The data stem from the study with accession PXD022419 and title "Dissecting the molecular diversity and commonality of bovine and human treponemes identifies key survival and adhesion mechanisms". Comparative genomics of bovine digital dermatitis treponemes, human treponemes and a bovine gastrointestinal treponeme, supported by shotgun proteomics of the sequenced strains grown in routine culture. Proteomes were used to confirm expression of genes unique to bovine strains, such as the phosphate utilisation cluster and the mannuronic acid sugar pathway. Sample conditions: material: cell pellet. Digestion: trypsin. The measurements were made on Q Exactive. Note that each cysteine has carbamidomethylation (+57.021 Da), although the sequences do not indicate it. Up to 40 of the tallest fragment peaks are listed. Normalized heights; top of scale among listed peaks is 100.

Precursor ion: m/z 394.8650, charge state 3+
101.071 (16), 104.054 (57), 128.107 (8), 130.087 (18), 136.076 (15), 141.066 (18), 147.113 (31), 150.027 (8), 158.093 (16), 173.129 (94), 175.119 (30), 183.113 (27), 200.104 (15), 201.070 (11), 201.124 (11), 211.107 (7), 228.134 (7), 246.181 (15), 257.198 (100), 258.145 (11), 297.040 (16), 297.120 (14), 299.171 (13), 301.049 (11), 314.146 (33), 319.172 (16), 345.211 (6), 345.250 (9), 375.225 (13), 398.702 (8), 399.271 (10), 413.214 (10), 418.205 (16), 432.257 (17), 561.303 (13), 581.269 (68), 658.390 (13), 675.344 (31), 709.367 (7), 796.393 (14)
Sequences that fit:
1) SLADSKYNER	firm, 99%
Modified residues: none | Bond coverage: 6 of 9 | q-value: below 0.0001 | Order not fixed by the main ion series: S1-L2, A3-D4, N8-E9
Peak assignments: 136.076 immonium Y | 158.093 y1-NH3 | 173.129 a2 | 175.119 y1 | 183.113 b2-H2O | 201.124 b2 | 398.702 y6++ | 418.205 y3 | 581.269 y4 | 709.367 y5 | 796.393 y6
Likely co-fragmented peptide: INEISGR [z=2] - 228.134 b2 | 319.172 y3 | 432.257 y4 | 561.303 y5 | 675.344 y6